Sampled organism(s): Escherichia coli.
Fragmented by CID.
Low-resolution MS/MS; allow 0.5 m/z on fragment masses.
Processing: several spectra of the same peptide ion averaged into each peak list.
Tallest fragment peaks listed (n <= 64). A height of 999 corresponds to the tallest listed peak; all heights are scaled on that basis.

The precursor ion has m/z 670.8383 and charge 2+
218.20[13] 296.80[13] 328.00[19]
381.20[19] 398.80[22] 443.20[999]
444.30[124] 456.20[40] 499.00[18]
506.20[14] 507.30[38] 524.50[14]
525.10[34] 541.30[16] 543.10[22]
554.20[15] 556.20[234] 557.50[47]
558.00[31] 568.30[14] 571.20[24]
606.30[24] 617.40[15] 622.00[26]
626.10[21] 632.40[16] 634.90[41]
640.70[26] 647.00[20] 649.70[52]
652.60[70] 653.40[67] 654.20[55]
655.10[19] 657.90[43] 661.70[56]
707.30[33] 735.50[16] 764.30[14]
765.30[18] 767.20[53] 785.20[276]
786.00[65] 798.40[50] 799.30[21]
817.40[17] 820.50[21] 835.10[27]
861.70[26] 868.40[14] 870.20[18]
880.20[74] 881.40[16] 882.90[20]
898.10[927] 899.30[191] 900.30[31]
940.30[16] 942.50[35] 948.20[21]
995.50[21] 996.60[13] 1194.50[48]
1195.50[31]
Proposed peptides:
- Q(pyro)DTAGSELLPQAK (99%)
Formula: C57H93N15O22
Calculated monoisotopic mass: 1339.6620 Da
Taxon: Escherichia coli
Order taken from the database: Q1-T3, E7-L8, P10-A12
Fragment ions: 443.20: y4, 444.30: y4 M+1, 456.20: b5, 507.30: y10(2+), 525.10: b6-H2O, 543.10: b6, 556.20: y5, 767.20: b8-H2O, 785.20: b8, 798.40: y7, 799.30: y7 M+1, 880.20: b9-H2O, 898.10: b9, 942.50: y9, 1194.50: b12, 1195.50: b12 M+1